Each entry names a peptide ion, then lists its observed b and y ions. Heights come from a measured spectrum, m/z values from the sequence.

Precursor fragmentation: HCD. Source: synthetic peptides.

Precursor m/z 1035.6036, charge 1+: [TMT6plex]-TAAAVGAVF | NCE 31
{331.218, 120} = b1
{402.255, 220} = b2
{473.292, 510} = b3
{544.329, 1000} = b4
{643.398, 530} = b5
{700.419, 490} = b6
{771.456, 600} = b7
{870.525, 260} = b8

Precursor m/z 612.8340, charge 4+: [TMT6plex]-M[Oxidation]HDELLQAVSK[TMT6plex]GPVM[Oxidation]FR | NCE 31
{175.119, 50} = y1
{257.636, 30} = b2^2
{315.149, 210} = b3^2
{322.187, 10} = y2
{333.176, 10} = y5^2
{361.686, 10} = y6^2
{377.206, 20} = b1
{379.671, 980} = b4^2
{422.579, 10} = y9^3
{436.213, 1000} = b5^2
{488.945, 10} = y11^3
{492.755, 200} = b6^2
{514.265, 60} = b2
{540.315, 90} = y7^2
{556.784, 270} = b7^2
{583.831, 380} = y8^2
{592.303, 170} = b8^2
{629.291, 40} = b3
{633.366, 520} = y9^2
{641.837, 20} = b9^2
{665.344, 40} = y5
{668.884, 840} = y10^2
{722.365, 110} = y6
{732.913, 960} = y11^2
{758.334, 160} = b4
{789.455, 360} = y12^2
{845.997, 90} = y13^2
{871.418, 250} = b5
{910.519, 40} = y14^2
{984.502, 160} = b6
{1112.561, 10} = b7
{1183.598, 20} = b8

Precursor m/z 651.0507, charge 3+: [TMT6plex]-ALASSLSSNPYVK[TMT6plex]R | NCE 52
{175.119, 600} = y1
{301.207, 1000} = b1
{414.291, 740} = b2
{446.284, 30} = y5^2
{485.328, 570} = b3
{532.377, 40} = y2
{572.361, 360} = b4
{590.338, 20} = y8^2
{659.393, 320} = b5
{772.477, 70} = b6
{794.509, 20} = y4
{859.509, 30} = b7
{891.561, 50} = y5
{1060.584, 20} = b9
{1292.752, 20} = y9

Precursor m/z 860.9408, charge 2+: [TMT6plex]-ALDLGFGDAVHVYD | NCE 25
{301.207, 20} = b1
{414.291, 20} = b2
{529.318, 120} = b3
{533.235, 210} = y4
{632.304, 20} = y5
{642.402, 20} = b4
{663.356, 1000} = b11^2
{703.341, 20} = y6
{712.890, 830} = b12^2
{794.422, 340} = b13^2
{846.492, 30} = b6
{1018.541, 60} = b8
{1089.578, 80} = b9
{1188.646, 220} = b10
{1192.563, 30} = y11